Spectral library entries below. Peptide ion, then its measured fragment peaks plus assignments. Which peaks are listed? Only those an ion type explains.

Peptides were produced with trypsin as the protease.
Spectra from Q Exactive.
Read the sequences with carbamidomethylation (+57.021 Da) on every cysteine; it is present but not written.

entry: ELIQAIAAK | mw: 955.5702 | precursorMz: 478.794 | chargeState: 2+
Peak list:
130.086:116 <y1-17>
147.113:253 <y1>
157.134:52 <AI-28 internal>
185.128:85 <AI internal>
215.139:999 <a2>
218.150:290 <y2>
225.123:191 <b2-18>
242.150:239 <IQ internal>
243.134:336 <b2>
256.165:116 <AIA internal>
289.187:592 <y3>
313.186:297 <IQA internal>
327.202:63 <AIAA internal>
338.207:123 <b3-18>
355.233:55 <LIQ internal>
384.223:125 <QAIA internal>
402.271:271 <y4>
426.271:36 <LIQA internal>
466.266:72 <b4-18>
473.308:738 <y5>
537.303:94 <b5-18>
584.340:590 <y6-17>
601.366:733 <y6>
697.420:11 <y7-17>
714.450:520 <y7>
827.532:23 <y8>
Match confidence: almost certain, 99%

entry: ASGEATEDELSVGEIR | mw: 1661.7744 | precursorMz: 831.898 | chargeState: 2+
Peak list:
159.076:305 <b2>
175.119:999 <y1>
198.087:243 <b3-18>
258.108:418 <GEA internal>
274.103:249 <SGE internal>
288.202:468 <y2>
300.155:74 <GEI internal>
317.146:82 <a4>
327.130:220 <b4-18>
345.140:380 <b4>
417.246:72 <y3>
474.267:450 <y4>
499.213:87 <b6-18>
573.335:251 <y5>
660.365:644 <y6>
773.453:355 <y7>
902.493:464 <y8>
1017.520:895 <y9>
1128.544:106 <y10-18>
1146.566:761 <y10>
1247.615:939 <y11>
1300.631:93 <y12-18>
1318.646:687 <y12>
Match confidence: almost certain, 99%

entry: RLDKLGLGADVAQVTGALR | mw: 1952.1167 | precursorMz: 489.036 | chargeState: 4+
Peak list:
175.119:413 <y1>
201.123:199 <VT internal>
229.117:128 <LD internal>
259.154:231 <y5(2+)>
288.203:148 <y2>
347.206:182 <b10(3+)>
359.239:52 <y3>
385.218:110 <b3>
416.260:657 <y4>
454.272:487 <b9-17(2+)>
517.309:999 <y5>
520.297:671 <b10(2+)>
560.826:129 <b11-18(2+)>
569.831:322 <b11(2+)>
605.349:45 <b12(2+)>
608.391:29 <b5-18>
616.377:478 <y6>
669.378:129 <b13(2+)>
683.417:30 <b6>
727.407:95 <y7-17>
744.432:117 <y7>
796.498:32 <b7>
924.555:41 <b9>
1039.587:98 <b10>
Match confidence: almost certain, 99%